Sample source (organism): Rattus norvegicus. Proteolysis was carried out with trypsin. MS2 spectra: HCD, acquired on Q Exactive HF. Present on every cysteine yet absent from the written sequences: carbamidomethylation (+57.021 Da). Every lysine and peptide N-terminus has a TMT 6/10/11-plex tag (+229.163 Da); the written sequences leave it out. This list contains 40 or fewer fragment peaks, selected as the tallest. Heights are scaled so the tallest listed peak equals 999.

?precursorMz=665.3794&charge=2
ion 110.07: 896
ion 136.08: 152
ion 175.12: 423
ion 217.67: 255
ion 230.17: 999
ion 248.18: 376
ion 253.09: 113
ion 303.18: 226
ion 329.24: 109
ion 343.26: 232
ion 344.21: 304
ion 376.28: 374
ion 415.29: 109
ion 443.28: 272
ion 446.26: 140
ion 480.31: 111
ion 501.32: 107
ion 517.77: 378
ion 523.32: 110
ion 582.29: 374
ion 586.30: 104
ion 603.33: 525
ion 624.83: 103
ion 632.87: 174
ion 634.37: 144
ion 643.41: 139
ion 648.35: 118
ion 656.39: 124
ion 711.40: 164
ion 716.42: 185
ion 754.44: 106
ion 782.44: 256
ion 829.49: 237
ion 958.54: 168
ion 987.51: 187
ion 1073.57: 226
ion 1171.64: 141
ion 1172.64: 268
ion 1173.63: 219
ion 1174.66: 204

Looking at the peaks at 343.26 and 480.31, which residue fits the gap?
Observed difference: 137.05. Matching residue: histidine (H). Residue mass: 137.06.

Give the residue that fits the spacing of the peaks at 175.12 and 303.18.
The spacing comes out at 128.06. That corresponds to glutamine (Q), residue mass 128.06.

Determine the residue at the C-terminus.
Arginine, i.e. R.

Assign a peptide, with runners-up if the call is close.
LHLFASEQR
Est. probability: 99%
Could also be: n/a

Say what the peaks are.
imm H	110.07
y1	175.12
whole tag	230.17
y2	303.18
b1	343.26
b2	480.31
y8	987.51

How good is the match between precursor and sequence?
Since the calculated m/z is 665.3775, the error works out to +2.9 ppm.

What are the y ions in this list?
y1, y2 and y8.

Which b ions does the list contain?
b1 and b2.

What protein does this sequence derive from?
DnaJ heat shock protein family (Hsp40) member C13 (Dnajc13, A0A8I6AFJ7), residues 179 to 187.